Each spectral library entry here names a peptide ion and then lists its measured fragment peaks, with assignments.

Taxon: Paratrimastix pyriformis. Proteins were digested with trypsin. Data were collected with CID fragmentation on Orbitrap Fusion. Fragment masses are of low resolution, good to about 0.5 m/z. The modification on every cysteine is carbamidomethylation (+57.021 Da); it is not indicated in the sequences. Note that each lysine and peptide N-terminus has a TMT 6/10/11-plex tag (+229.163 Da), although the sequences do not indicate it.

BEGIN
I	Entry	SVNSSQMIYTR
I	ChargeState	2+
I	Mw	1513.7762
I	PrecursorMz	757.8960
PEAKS
  230.3	9
  259.2	4 y_2-17
  265.2	3
  289.2	5 a_1
  317.3	16 b_1
  334.9	4
  343.8	3
  388.3	7 a_2
  398.3	3 b_2-18
  399.0	3
  404.3	3
  407.8	5
  416.4	19 b_2
  422.3	11 y_3-17
  439.3	10 y_3
  482.3	9
  502.4	3 a_3
  530.4	19 b_3
  552.3	6 y_4
  589.5	4 a_4
  599.3	3 b_4-18
  617.4	11 b_4
  683.3	9 y_5
  686.5	5 b_5-18
  704.4	9 b_5
  725.8	4
  726.9	8
  733.9	4
  735.8	17
  737.0	4
  740.0	10
  742.8	15
  749.2	100 precursor-18(2+)
  804.4	3
  811.4	7 y_6
  814.5	5 b_6-18
  832.6	34 b_6
  898.5	14 y_7
  927.7	8
  935.5	4 a_7
  963.0	5
  963.6	47 b_7
  985.7	24 y_8
  1048.6	4 a_8
  1059.6	2 b_8-17
  1076.8	56 b_8
  1082.6	5 y_9-17
  1099.6	38 y_9
  1100.4	6 y_9 13C
  1198.8	23 y_10
  1199.7	4 y_10 13C
  1239.8	18 b_9
  1267.8	2
  1285.8	25
  1296.8	3
  1324.8	4
  1340.9	12 b_10
  1342.8	6
  1343.8	3
  1356.8	14
  1357.8	15
  1359.1	9
  1359.9	30
  1360.9	71
END
Certainty: near certain, 99%

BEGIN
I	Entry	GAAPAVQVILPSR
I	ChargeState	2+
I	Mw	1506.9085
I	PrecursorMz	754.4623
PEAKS
  230.2	11
  287.3	10 b_1
  317.3	10
  318.3	6
  330.3	18 a_2
  342.3	11 y_3-17
  343.3	5
  348.7	9
  358.2	29 b_2
  359.2	14
  401.3	12 a_3
  412.8	11
  429.3	41 b_3
  430.3	13 b_3 13C
  431.3	15
  455.9	16
  462.3	9
  469.9	9
  472.4	13 y_4
  501.3	15
  502.3	26
  505.5	15
  520.3	5
  540.7	9 y_10(2+)
  569.4	5 a_5
  585.3	10 y_5
  588.4	9
  589.4	26
  597.5	35 b_5
  606.3	5
  607.4	10
  654.4	7
  655.4	7
  684.4	7 y_6
  695.2	6
  696.4	15 b_6
  718.2	5
  724.5	8
  733.0	11
  736.7	27
  742.7	14
  743.6	10
  745.5	27 precursor-18(2+)
  783.8	5
  784.6	6
  793.6	6
  812.6	14 y_7
  824.6	19 b_7
  911.6	6 y_8
  923.7	24 b_8
  953.6	8
  982.5	5
  1036.8	28 b_9
  1079.9	100 y_10
  1149.8	32 b_10
  1150.9	29
  1166.7	9
  1221.9	8 y_12
  1279.0	16
  1350.0	30
  1351.0	24
  1352.0	6
  1352.9	16
  1353.9	22
END
Certainty: near certain, 99%

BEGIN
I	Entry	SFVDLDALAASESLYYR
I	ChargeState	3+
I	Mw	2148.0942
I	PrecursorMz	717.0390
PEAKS
  338.3	21 y_2
  339.3	3
  376.3	3
  453.7	7
  489.2	27 b_7(2+)
  490.1	6
  501.2	67 y_3
  502.1	8 y_3 13C
  521.3	2
  536.9	4 b_8-18(2+)
  545.8	58 b_8(2+)
  563.3	2 b_3
  572.3	3
  580.5	4
  581.3	100 b_9(2+)
  587.1	2
  614.4	23 y_4
  616.8	56 b_10(2+)
  617.7	7
  647.6	2
  651.3	12 b_11-18(2+)
  651.9	2
  660.4	29 b_11(2+) or b_4-18
  678.1	5
  679.9	2
  683.3	3
  685.6	2
  695.8	2
  699.2	4
  701.3	37 y_5
  702.5	6
  704.9	8
  705.6	5
  706.5	2
  724.8	4
  750.3	2
  754.9	2
  759.4	23 b_13-18(2+)
  768.3	26 b_13(2+)
  806.9	2
  812.4	4 y_6-18
  816.0	94 b_14-18(2+)
  821.5	3
  825.0	19 b_14(2+)
  830.4	23 y_6
  831.6	3
  897.3	2
  899.4	4 y_7-18
  906.5	58 b_6 or b_15(2+)
  907.9	6
  917.4	28 y_7
  918.6	3 y_7 13C
  970.5	8 y_8-18
  977.4	19 b_7
  978.1	2
  978.8	4
  987.9	18 b_16(2+)
  988.6	30 y_8
  989.7	3 y_8 13C
  1041.6	4 y_9-18
  1059.6	10 y_9
  1090.7	9 b_8
  1161.9	4
  1232.8	3 b_10
END
Certainty: near certain, 99%